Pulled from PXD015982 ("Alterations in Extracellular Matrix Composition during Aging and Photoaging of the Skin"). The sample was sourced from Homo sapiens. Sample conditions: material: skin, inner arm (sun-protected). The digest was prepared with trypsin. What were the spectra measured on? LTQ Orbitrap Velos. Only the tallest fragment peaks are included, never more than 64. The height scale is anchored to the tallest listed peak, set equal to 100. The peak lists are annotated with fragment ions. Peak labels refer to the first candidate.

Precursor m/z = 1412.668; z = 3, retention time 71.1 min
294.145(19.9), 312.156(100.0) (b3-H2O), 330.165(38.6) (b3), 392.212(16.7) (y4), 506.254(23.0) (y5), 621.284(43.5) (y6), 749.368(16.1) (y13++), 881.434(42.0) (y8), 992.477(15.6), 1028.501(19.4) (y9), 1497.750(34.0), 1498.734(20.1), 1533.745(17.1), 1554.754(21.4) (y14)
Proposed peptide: EVTIC[Carbamidomethyl]QNNEDFAVLKPVDPDGPENGPPFQFFLDNSASK (tentative, 60%)